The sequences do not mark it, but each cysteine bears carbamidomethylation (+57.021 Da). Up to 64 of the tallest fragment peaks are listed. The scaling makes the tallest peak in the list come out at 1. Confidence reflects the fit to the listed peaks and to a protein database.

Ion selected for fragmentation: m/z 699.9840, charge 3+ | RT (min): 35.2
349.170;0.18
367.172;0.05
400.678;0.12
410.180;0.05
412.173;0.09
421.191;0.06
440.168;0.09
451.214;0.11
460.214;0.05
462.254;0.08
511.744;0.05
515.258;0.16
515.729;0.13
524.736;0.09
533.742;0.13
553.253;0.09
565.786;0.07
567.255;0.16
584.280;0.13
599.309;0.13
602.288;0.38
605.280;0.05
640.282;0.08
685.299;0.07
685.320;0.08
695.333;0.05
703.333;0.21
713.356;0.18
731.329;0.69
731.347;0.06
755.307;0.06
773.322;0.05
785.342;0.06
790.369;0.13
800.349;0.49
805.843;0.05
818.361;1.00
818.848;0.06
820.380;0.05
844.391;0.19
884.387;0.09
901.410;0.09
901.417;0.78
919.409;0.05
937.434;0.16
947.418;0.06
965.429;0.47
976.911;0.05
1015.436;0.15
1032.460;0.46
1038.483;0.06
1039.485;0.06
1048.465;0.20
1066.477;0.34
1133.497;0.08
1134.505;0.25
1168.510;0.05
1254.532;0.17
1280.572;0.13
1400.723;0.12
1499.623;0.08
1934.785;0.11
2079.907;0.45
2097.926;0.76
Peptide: RAETGSESFTMGMNHLSDK
How sure: 0.99
Close rivals: none close
Chemical formula: C85H136N26O32S2
Calculated mass: 2096.9255 Da
Intensity explained: 79%
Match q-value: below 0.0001
Source protein: Cystein proteinase inhibitor protein salarin (salarin, Q70SU8)
Ions assigned: [(349.170, "y3"), (400.678, "b8-H2O(2+)"), (440.168, "internal-GMNH"), (451.214, "y8(2+)"), (462.254, "y4"), (515.258, "b5"), (524.736, "b10-H2O(2+)"), (533.742, "b10(2+)"), (567.255, "y10(2+)"), (584.280, "b6-H2O"), (599.309, "y5"), (602.288, "b6"), (703.333, "a7"), (713.356, "y6"), (731.329, "b7"), (790.369, "a8"), (800.349, "b8-H2O"), (818.361, "b8"), (818.848, "b15(2+)"), (844.391, "y7"), (884.387, "y8-NH3"), (901.417, "y8"), (937.434, "a9"), (947.418, "b9-H2O"), (965.429, "b9"), (1015.436, "y9-NH3"), (1032.460, "y9"), (1038.483, "a10"), (1039.485, "a10 isotope"), (1048.465, "b10-H2O"), (1066.477, "b10"), (1133.497, "y10"), (1254.532, "b12"), (1280.572, "y11"), (1499.623, "b14"), (1934.785, "b18-NH3"), (2097.926, "precursor")]

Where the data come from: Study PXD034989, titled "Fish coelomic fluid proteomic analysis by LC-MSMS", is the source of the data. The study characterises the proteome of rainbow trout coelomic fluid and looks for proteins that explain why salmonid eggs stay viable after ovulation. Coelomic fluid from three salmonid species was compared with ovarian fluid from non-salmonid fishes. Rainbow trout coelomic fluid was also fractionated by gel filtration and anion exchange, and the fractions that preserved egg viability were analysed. The digesting enzyme was trypsin. For these measurements the instrument was timsTOF Pro.